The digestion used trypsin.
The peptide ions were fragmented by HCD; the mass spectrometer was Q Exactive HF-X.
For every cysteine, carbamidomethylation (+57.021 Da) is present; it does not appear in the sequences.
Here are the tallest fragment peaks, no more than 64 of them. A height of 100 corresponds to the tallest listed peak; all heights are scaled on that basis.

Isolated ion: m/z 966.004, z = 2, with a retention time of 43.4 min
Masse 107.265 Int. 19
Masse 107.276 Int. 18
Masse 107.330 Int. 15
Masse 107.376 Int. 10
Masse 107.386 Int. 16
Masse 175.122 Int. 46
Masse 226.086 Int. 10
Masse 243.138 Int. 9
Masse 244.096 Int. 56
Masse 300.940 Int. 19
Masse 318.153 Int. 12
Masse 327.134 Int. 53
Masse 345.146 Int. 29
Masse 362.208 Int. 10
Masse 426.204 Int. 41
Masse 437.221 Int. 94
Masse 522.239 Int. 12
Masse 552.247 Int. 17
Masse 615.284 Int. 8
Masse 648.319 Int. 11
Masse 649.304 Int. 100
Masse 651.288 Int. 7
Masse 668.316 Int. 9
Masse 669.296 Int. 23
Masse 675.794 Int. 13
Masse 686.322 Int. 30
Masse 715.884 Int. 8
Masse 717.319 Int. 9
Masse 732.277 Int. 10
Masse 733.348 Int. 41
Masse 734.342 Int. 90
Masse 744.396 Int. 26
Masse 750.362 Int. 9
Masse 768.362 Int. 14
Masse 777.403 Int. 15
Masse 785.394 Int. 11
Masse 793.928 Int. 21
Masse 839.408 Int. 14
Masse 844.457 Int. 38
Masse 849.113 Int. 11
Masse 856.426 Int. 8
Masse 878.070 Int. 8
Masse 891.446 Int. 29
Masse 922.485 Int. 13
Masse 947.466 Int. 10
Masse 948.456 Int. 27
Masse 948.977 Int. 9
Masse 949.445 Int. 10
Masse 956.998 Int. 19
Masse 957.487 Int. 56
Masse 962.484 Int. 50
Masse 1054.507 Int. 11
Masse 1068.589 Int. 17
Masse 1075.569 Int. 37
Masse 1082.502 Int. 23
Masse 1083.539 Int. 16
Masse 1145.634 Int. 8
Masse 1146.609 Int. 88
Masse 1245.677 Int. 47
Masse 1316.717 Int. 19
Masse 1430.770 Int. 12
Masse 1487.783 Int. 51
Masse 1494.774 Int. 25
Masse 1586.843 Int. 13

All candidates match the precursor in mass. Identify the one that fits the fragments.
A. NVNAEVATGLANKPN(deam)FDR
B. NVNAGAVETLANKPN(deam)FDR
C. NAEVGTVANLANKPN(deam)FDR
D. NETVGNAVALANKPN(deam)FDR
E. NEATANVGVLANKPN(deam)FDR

NETVGNAVALANKPN(deam)FDR, candidate D.

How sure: near certain
Peaks accounted for:
y1: 175.122
y3: 437.221
y4: 552.247
y5: 649.304
y6: 777.403
y7: 891.446
y8: 962.484
y9: 1075.569
y10: 1146.609
y11: 1245.677
y12: 1316.717
y13: 1430.770
y13²⁺: 715.884
y14: 1487.783
y14²⁺: 744.396
y15: 1586.843
y15²⁺: 793.928
y16²⁺: 844.457
b2: 244.096
b3: 345.146
b6: 615.284
b7: 686.322
b8: 785.394
b9: 856.426
b15: 1494.774
b2-H2O: 226.086
b3-H2O: 327.134
b4-H2O: 426.204
b7-H2O: 668.316
b7-NH3: 669.296
b8-NH3: 768.362
b9-NH3: 839.408
precursor-H2O²⁺: 956.998
precursor-NH3²⁺: 957.487